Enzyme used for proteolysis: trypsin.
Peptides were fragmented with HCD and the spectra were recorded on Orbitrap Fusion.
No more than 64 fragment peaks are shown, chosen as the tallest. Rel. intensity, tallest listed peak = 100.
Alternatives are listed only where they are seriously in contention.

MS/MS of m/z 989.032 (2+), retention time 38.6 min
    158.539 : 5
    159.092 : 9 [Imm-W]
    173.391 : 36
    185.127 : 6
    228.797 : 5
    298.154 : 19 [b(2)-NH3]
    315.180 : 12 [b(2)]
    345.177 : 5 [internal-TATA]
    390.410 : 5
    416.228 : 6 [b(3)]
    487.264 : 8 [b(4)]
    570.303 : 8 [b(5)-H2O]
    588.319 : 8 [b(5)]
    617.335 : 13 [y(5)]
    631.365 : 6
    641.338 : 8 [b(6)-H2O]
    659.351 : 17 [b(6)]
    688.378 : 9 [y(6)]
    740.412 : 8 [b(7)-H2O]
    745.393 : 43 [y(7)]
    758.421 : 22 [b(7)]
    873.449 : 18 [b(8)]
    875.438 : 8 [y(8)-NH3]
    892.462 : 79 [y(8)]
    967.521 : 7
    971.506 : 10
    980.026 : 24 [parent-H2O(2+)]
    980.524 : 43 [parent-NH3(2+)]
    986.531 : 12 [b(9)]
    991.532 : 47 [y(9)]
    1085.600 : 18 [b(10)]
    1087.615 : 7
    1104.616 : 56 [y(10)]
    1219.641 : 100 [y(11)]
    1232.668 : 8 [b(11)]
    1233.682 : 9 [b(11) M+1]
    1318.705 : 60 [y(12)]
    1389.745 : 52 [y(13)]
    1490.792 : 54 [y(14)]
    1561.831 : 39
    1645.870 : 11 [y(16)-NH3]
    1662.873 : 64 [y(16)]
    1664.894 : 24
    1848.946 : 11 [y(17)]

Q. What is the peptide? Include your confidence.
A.
1. KWTATAVDLVFGANSQLR | 0.99

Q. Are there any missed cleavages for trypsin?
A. Yes: after K1 (1 in all).

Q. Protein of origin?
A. Catalase-peroxidase (katG, A0A0D8FQQ1), residues 681 to 698.